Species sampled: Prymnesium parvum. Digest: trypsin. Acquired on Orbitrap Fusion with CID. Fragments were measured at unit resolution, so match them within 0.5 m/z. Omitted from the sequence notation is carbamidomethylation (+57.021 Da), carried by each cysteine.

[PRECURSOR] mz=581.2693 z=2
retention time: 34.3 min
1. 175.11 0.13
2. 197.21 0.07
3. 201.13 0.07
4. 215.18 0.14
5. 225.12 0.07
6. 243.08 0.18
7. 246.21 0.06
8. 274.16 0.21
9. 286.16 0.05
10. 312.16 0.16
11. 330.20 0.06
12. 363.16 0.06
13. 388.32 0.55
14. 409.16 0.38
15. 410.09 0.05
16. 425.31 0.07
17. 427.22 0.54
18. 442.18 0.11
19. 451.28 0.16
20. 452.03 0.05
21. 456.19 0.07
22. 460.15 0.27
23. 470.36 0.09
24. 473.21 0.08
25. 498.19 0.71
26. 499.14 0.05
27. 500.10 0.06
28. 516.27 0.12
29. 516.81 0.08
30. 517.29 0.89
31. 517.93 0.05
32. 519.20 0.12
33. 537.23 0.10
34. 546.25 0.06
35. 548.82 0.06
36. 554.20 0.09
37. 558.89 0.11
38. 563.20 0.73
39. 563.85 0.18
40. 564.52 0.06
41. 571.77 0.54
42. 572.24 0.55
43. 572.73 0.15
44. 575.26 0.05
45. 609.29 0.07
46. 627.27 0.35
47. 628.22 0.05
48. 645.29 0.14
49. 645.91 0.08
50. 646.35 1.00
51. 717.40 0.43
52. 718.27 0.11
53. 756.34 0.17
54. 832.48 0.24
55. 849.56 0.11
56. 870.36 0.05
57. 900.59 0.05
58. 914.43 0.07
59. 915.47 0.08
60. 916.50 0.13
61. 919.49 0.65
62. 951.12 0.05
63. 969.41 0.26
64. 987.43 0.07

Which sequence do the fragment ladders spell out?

The precursor at m/z 581.2693 with charge 2+ has a neutral mass of 1160.524 Da.

y fragments, read from the C-terminus, starting with one water and one proton (19.018):
y1 175.11: +156.09 = R
y2 274.16: +99.05 = V
y3 388.32: +114.16 = N
y4 517.29: +128.97 = E
y5 646.35: +129.06 = E
y6 717.40: +71.05 = A
y7 832.48: +115.08 = D
y8 919.49: +87.01 = S
Last y ion to whole peptide (MH+): 242.04 = a gap (could be E + L/I, or K/Q + N, in either order)

The b series is read from the N-terminus and starts from a proton (1.007):
b2 243.08: +242.07 = a gap (could be E + L/I, or K/Q + N, in either order)
b3 330.20: +87.12 = S
b 516.27: +186.07 = a gap (could be W, or A + D, or E + G, or S + V, in either order)
b 645.29: +129.02 = E
b 987.43: +342.14 = a gap (could be R + W, in either order)
From the last b ion to the whole peptide (MH+, less water): 156.09 = R

These singly charged ions give only part of the sequence: <242.07>SDAEENVR.

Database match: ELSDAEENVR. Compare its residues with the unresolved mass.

The gap of 242.07 is EL, calculated 242.127.
Total: 1160.531 Da calculated, 1160.524 Da from the precursor.

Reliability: 99%
Assigned peaks: 646.35 [y5+], 517.29 [y4+], 498.19 [b5-H2O+], 919.49 [y8+], 572.24 [precursor-H2O++], 388.32 [y3+], 427.22 [b4-H2O+], 717.40 [y6+], 627.27 [b6-H2O+], 460.15 [y8++], 969.41 [b9-H2O+], 832.48 [y7+], 274.16 [y2+], 243.08 [b2+], 756.34 [b7-H2O+], 451.28 [y8-H2O++], 312.16 [b3-H2O+], 215.18 [a2+], 645.29 [b6+], 175.11 [y1+], 516.27 [b5+], 718.27 [y6+ isotope], 516.81 [y9++], 987.43 [b9+], 225.12 [b2-H2O+], 330.20 [b3+], 499.14 [b5-H2O+ isotope], 870.36 [b8-H2O+], 628.22 [b6-H2O+ isotope]